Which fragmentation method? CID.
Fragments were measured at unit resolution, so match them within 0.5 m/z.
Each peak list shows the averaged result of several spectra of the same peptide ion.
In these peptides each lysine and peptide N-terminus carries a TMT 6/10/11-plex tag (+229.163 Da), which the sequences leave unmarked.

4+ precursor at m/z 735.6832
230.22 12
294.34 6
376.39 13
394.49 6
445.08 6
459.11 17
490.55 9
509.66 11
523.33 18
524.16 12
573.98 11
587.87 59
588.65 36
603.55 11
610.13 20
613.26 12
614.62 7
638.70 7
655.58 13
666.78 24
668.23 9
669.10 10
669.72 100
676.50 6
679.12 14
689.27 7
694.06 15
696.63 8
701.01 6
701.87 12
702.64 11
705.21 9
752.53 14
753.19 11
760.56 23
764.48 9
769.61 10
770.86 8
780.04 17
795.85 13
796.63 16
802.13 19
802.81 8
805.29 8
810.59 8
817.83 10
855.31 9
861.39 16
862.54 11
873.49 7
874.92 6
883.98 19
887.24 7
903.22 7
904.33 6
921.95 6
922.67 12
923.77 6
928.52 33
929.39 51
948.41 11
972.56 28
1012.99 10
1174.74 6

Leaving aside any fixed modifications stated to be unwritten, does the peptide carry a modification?
Nope.

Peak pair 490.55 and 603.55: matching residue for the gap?
The match is leucine or isoleucine (L/I): gap 113.00, residue mass 113.08.

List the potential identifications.
KISEEEYVTAIKEEINK (confidence 0.99)

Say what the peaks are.
| m/z | ion |
|---|---|
| 294.34 | b1++ |
| 376.39 | y1+ |
| 394.49 | b3++ |
| 459.11 | b4++ |
| 490.55 | y2+ |
| 523.33 | b5++ |
| 587.87 | b6++ |
| 603.55 | y3+ |
| 610.13 | y6++ |
| 666.78 | y7++ |
| 669.72 | b7++ |
| 752.53 | y9++ |
| 760.56 | b9-H2O++ |
| 769.61 | b9++ or b3-H2O+ |
| 780.04 | b14+++ |
| 802.13 | y10++ |
| 805.29 | b10++ |
| 817.83 | b15+++ |
| 861.39 | y5+ or b11++ |
| 883.98 | y11++ |
| 948.41 | y12++ |
| 1012.99 | y13++ |
| 1174.74 | b6+ |

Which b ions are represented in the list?
b1, b3, b4, b5, b6, b7, b10, b14 and b15.

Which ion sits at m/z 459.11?
The annotation at m/z 459.11 is b4++, which stands for the first 4 residues (KISE), charge 2+.

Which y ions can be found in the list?
y1, y2, y3, y6, y7, y9, y10, y11, y12 and y13.